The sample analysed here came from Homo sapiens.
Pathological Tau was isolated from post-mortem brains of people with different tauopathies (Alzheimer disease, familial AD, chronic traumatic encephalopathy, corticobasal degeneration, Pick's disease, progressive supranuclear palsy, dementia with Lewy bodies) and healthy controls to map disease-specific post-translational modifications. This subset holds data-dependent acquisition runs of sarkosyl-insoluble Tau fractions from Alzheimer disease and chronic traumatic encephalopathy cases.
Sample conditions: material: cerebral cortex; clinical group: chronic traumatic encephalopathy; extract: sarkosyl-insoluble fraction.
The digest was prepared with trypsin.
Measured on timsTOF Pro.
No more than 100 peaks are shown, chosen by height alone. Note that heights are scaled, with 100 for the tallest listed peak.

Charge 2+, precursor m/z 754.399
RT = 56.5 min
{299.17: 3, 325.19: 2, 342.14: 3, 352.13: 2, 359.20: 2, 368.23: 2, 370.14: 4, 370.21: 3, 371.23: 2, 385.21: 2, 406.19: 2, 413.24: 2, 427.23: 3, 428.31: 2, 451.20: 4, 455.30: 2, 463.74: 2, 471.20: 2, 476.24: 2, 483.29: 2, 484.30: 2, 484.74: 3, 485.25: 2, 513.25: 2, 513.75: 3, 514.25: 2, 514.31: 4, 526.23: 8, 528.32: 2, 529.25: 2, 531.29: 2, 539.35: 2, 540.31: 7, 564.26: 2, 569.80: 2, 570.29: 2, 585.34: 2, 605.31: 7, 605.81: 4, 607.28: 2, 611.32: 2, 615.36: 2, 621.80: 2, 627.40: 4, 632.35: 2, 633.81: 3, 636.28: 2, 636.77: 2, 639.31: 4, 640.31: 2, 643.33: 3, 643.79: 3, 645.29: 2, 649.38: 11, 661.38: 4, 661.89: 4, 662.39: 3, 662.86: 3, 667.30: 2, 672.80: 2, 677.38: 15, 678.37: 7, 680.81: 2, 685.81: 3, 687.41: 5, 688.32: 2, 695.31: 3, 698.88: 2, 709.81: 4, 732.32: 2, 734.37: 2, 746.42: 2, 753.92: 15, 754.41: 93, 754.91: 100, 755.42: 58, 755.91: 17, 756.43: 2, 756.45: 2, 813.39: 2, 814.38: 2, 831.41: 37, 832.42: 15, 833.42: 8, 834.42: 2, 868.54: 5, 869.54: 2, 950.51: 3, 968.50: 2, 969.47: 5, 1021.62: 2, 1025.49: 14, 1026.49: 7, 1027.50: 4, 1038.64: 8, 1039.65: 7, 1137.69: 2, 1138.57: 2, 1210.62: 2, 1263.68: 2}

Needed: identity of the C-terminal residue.
Arginine, written R.

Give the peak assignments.
b4 299.17
b5 370.21
y3 406.19
a6 455.30
b6 483.29
y9^2 484.74
y10^2 513.25
y10^2 13C 513.75
y10^2 13C2 514.25
b7 540.31
y5 564.26
y11^2 569.80
y12^2 605.31
y12^2 13C 605.81
a8 649.38
b8 677.38
b8 13C 678.37
y7 734.37
y8-H2O 813.39
y8-NH3 814.38
y8 831.41
y8 13C 832.42
y8 13C2 833.42
y8 13C3 834.42
y10 1025.49
y10 13C 1026.49
y10 13C2 1027.50
y11 1138.57

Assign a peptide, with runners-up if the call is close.
GGAIALGHPLGASGC[+71.0371]R (high, 99%)